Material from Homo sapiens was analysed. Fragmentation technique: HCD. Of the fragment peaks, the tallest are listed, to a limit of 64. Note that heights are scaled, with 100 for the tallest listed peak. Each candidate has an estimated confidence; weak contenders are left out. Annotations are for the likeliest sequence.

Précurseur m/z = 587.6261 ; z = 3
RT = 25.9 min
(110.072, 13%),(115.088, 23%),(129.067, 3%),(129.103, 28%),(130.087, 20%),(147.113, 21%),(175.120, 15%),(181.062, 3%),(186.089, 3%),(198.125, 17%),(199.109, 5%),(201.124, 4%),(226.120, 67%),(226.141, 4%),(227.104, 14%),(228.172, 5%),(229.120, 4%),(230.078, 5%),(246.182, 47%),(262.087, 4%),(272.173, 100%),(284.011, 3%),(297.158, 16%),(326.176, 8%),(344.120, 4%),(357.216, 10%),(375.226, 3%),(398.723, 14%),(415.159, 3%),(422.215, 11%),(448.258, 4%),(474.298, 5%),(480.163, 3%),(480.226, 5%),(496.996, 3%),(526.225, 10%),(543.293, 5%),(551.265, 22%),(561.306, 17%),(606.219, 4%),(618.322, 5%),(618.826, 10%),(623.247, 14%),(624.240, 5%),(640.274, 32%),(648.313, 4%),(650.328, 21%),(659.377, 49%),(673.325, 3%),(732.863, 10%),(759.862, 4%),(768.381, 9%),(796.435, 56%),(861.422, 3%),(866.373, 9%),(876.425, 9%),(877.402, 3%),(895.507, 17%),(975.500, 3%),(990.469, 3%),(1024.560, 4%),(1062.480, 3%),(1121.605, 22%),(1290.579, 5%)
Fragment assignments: 147.113 y1 | 246.182 y2 | 375.226 y3 | 474.298 y4 | 659.377 y6 | 796.435 y7 | 398.723 y7^2+ | 895.507 y8 | 448.258 y8^2+ | 1024.560 y9 | 1121.605 y10 | 561.306 y10^2+ | 618.322 y11^2+ | 732.863 y14^2+ | 768.381 y15^2+ | 226.120 b2 | 297.158 b3 | 526.225 b6 | 640.274 b7 | 866.373 b9 | 129.103 y1-H2O | 130.087 y1-NH3 | 228.172 y2-H2O | 357.216 y3-H2O | 759.862 y15-NH3^2+ | 623.247 b7-NH3 | 198.125 a2 | 129.067 int(AG) | 186.089 int(GQ) | 199.109 int(PE-CO) | 201.124 int(EV-CO) | 227.104 int(PE) | 229.120 int(EV) | 230.078 int(DN) | 326.176 int(PEV) | 344.120 int(GGDN) | 422.215 int(VHGQ) | 648.313 int(PEVHGQ) | 110.072 H immonium
Best hit: PQAGGDNPEVHGQVEVK (confident, 99%)
Modifications: none | Molecular formula: C74H117N23O27 | Mass error: +4.3 ppm | Intensity explained: 69% | Cleavages seen: 12 of 16 | Protein's organism: Homo sapiens | Observed mass: 1759.856 Da | Residues whose order the peaks leave open: P1-Q2, G4-D6, G12-Q13